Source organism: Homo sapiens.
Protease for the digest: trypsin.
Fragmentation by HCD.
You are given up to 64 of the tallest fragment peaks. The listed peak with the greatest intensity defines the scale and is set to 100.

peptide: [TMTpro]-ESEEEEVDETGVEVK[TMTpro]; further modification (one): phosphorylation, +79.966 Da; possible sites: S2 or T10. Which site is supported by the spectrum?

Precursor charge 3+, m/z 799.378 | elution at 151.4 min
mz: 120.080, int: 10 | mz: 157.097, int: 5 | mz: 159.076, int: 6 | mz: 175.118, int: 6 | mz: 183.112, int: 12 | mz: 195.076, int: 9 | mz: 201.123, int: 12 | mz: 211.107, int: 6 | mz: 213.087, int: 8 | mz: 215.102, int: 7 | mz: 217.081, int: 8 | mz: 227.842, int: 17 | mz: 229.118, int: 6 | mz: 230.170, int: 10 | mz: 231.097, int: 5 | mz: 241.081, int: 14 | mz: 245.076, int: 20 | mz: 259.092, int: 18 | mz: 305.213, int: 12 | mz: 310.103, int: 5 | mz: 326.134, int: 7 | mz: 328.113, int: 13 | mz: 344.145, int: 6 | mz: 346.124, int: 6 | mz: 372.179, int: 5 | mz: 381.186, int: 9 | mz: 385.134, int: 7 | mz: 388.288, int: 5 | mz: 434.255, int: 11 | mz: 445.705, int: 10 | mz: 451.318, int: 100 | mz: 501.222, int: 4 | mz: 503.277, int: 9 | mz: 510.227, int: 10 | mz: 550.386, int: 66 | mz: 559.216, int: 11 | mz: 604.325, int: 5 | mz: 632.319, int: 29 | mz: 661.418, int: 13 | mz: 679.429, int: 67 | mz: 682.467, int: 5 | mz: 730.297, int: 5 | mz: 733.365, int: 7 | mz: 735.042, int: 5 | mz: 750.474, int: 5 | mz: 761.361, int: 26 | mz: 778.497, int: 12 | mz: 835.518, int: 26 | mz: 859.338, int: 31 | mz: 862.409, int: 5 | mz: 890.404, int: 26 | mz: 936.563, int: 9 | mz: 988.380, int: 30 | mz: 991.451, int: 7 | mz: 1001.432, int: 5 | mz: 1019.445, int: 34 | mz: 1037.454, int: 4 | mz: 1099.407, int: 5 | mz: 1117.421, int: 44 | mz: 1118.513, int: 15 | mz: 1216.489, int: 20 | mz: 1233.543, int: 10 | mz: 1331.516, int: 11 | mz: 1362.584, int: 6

The site that agrees with b4 at 859.338, b5 at 988.380 and b6 at 1117.421 is S2 and not T10. Answer: S2 ([TMTpro]-ES[Phospho]EEEEVDETGVEVK[TMTpro]).

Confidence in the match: high
Interpreted peaks: internal GV (157.10), internal TG (159.08), internal EV-CO (201.12), internal EV-H2O (211.11), internal ET-H2O (213.09), internal VD (215.10), internal DE-CO (217.08), internal EV (229.12), internal ET (231.10), internal EE-H2O (241.08), internal DE (245.08), internal EE (259.09), cleaved tag (305.21), internal EVD-H2O (326.13), internal DET-H2O (328.11), internal EVD (344.15), internal DET (346.12), b1 (434.26), y1 (451.32), b2-H3PO4 (503.28), y2 (550.39), b3-H3PO4 (632.32), y3-H2O (661.42), y3 (679.43), b3 (730.30), b4-H3PO4 (761.36), y4 (778.50), y5 (835.52), b4 (859.34), b5-H3PO4 (890.40), y6 (936.56), b5 (988.38), b6-H3PO4 (1019.45), b6-H2O (1099.41), b6 (1117.42), b7-H3PO4 (1118.51), b7 (1216.49), b8-H3PO4 (1233.54), b8 (1331.52), b9-H3PO4 (1362.58)